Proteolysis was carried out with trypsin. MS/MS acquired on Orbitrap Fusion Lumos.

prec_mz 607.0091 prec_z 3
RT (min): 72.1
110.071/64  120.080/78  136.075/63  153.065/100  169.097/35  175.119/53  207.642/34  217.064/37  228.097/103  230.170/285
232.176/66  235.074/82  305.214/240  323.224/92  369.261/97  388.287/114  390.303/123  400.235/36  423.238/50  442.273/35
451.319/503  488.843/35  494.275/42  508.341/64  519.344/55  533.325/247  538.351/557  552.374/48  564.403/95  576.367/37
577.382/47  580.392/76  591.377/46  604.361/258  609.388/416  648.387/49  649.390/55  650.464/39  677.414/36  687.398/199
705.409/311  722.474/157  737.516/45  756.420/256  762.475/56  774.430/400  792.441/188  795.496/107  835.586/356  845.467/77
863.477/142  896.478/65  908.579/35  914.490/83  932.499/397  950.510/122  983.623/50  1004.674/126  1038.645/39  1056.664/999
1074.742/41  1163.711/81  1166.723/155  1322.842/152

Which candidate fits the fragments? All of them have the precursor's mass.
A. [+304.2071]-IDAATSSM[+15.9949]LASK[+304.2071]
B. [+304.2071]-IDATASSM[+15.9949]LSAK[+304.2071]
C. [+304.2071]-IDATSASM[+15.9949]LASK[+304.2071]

Select C ([+304.2071]-IDATSASM[+15.9949]LASK[+304.2071]). Totals of matched b and y ions: 8 for A, 8 for B and 10 for C.

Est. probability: 0.99
Peak identities: [(217.064, "internal SM[+15.9949]-18"), (235.074, "internal SM[+15.9949]"), (305.214, "cleaved tag"), (390.303, "a1"), (451.319, "y1"), (533.325, "b2"), (538.351, "y2"), (576.367, "a3"), (591.377, "y3-18"), (604.361, "b3"), (609.388, "y3"), (677.414, "a4"), (687.398, "b4-18"), (705.409, "b4"), (722.474, "y4"), (774.430, "b5-18"), (792.441, "b5"), (845.467, "b6-18"), (863.477, "b6"), (932.499, "b7-18"), (950.510, "b7")]